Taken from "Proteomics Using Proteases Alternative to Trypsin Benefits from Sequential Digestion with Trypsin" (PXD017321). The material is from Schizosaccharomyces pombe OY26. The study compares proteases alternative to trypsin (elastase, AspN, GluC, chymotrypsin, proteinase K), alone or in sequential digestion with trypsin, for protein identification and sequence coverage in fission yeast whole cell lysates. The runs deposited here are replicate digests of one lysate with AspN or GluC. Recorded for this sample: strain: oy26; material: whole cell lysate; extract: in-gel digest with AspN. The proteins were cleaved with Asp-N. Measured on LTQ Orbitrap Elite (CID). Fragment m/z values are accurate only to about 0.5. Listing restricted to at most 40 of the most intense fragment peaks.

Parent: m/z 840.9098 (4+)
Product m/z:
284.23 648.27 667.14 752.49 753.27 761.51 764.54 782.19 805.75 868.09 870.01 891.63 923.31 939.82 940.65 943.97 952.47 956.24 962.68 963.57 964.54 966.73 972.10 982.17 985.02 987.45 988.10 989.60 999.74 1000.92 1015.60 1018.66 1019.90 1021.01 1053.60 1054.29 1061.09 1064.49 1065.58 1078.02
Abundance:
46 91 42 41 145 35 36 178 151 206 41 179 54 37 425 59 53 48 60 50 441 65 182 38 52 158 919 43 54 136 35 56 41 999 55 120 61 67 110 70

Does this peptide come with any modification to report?
Yes, this peptide has oxidation on M16 and carbamidomethylation on C24.

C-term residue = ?
Leucine or isoleucine, i.e. L/I.

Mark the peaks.
y8 (1065.58) | y15^3+ (648.27) | y16^3+ +G (667.14) | y17^2+ +E (1064.49) | y19^3+ +SK (782.19) | y20^3+ +A (805.75) | y25^3+ (987.45) | b8 (761.51) | b10 +WA (1018.66) | b3-H2O (284.23)

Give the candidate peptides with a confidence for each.
DSVVAAFAWASKEGPM(+15.99)FEENLRSC(+57.02)RFNIL
Confidence: very high, 99%
Close rivals: none close